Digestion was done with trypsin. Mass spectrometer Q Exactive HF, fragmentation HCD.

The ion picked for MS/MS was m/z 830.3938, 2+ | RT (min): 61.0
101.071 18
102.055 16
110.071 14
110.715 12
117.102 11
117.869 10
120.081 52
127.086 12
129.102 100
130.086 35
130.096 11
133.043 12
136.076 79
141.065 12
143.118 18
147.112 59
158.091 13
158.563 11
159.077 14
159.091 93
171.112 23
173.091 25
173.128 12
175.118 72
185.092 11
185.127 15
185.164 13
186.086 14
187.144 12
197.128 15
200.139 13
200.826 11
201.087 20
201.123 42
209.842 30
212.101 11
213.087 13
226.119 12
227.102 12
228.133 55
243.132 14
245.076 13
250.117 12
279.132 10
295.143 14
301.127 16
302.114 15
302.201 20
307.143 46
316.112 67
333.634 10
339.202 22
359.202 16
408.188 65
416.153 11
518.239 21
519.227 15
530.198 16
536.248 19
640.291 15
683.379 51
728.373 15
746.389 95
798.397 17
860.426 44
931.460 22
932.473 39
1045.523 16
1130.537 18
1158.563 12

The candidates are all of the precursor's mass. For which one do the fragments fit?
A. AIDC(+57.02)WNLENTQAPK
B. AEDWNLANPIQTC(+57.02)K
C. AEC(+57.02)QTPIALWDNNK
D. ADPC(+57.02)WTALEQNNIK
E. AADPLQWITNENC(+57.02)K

AEDWNLANPIQTC(+57.02)K, choice B. The number of matched b and y ions is 2 for A, 9 for B, 3 for C, 1 for D and 2 for E.

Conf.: 99%
Fragment matches: 129.102 y1-H2O, 746.389 y6, 159.091 immonium W, 316.112 b3, 408.188 y3, 147.112 y1, 307.143 y2, 860.426 y7, 130.086 y1-NH3, 173.091 a2, 931.460 y8, 339.202 int PIQ, 518.239 y4-H2O, 201.087 b2, 536.248 y4, 101.071 immonium Q, 102.055 immonium E, 519.227 y4-NH3, 728.373 y6-H2O, 133.043 immonium C(cam), 416.153 int DWN